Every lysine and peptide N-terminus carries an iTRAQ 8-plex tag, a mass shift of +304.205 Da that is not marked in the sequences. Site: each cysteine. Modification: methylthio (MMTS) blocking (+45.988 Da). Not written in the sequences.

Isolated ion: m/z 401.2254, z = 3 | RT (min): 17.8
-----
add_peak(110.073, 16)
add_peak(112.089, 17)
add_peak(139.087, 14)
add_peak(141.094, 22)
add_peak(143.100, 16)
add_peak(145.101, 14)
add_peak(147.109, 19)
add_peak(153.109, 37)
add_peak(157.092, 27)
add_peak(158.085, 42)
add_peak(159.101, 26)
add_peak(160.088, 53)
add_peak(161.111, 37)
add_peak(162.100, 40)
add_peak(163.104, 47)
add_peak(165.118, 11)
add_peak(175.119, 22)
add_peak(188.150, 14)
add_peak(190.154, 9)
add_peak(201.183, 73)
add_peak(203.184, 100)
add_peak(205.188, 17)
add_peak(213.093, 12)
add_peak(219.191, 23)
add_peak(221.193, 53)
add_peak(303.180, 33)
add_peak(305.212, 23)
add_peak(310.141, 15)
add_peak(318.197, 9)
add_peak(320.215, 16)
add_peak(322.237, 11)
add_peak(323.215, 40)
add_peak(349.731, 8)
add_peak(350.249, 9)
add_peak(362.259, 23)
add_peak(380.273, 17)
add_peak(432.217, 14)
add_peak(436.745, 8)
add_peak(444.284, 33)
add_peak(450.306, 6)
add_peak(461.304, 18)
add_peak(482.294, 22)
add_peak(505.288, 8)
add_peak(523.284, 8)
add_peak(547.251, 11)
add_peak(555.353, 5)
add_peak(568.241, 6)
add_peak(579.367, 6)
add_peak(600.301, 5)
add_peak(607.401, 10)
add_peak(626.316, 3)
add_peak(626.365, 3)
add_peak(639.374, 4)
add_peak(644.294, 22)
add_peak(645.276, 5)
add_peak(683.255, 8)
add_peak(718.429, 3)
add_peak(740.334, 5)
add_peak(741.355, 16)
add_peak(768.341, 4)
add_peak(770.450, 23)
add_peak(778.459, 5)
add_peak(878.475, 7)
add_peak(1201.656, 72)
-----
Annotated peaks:
| m/z | ion |
|---|---|
| 175.119 | y1 |
| 303.180 | y2 |
| 432.217 | y3 |
| 547.251 | y4 |
| 644.294 | y5 |
| 741.355 | y6 |
| 770.450 | b4 |
| 1201.656 | precursor |
| 112.089 | imm. R-NH3 |
| 305.212 | intact tag |
Candidates:
  RPPDEQR - very likely, 90%
Modifications: only the fixed ones | Formula: C43[13C]7H84N17[15N]O16 | Calculated monoisotopic mass: 1200.6518 Da | Precursor error: +2.1 ppm | Share of listed intensity explained: 19% | Cleavages seen: 6 of 6 | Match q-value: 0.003 | Protein: Elongin-B (ELOB, Q15370) | Position in protein: 37-43 | Taxon: Homo sapiens | Observed mass: 1200.654 Da | Order taken from the database: none

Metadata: Sampled organism(s): Homo sapiens. Experimental condition: strain: Calu-3; material: cells. The peptides come from proteins digested with trypsin. Acquired on TripleTOF 5600.